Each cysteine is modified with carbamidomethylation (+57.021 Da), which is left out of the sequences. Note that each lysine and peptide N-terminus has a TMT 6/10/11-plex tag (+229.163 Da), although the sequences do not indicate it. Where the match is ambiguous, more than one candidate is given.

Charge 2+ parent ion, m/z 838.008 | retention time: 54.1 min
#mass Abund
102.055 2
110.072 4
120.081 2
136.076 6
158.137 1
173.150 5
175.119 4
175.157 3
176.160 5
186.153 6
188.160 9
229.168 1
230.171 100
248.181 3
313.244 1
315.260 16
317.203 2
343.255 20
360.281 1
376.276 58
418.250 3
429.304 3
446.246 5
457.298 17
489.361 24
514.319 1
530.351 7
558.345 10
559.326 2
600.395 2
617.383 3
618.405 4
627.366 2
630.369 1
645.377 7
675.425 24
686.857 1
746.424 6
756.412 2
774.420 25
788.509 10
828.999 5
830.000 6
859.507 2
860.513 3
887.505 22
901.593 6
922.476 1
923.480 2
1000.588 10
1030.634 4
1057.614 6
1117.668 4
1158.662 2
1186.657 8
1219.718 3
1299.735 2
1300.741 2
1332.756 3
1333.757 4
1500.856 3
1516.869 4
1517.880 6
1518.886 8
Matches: {"LNTSELLGEIK": "99%"}
Modified residues: only the fixed ones | Calculated monoisotopic mass: 1673.9969 Da | Matched intensity: 81% | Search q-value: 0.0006 | Protein match: Transcription factor SOX-6 (Sox6, P40645) | Taxon: Mus musculus
Assignments:
376.28  y1 +K
489.36  y2 +I
618.41  y3 +E
675.43  y4 +G
788.51  y5 +L
901.59  y6 +L
1030.63  y7 +E
1117.67  y8 +S
1332.76  y10 +NT
343.26  b1 +L
457.30  b2 +N
558.35  b3 +T
645.38  b4 +S
774.42  b5 +E
887.51  b6 +L
1000.59  b7 +L
1057.61  b8 +G
1186.66  b9 +E
1299.74  b10 +I
600.40  y3-H2O
627.37  b4-H2O
756.41  b5-H2O
315.26  a1
429.30  a2
530.35  a3
617.38  a4
746.42  a5
859.51  a6
1158.66  a9
829.00  precursor-H2O²⁺
102.06  imm. E
230.17  tag ion
860.51  a6 iso1
1300.74  b10 iso1
1333.76  y10 iso1

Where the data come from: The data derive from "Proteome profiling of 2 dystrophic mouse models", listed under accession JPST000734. The sample analysed here came from Mus musculus. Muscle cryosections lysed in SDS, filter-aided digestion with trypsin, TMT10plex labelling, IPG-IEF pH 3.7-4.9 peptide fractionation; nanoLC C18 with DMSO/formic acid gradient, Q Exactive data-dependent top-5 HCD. Experimental condition: strain: C57BL/6 background; material: tibialis anterior muscle; health: mixed: healthy and Duchenne muscular dystrophy models; time: 80 weeks of age; multiplexed genotypes: wild type, mdx, mdx52 (3 mice each); fraction: IEF fraction 53. Peptides were produced with trypsin as the protease. Peptides were fragmented with HCD and the spectra were recorded on Q Exactive.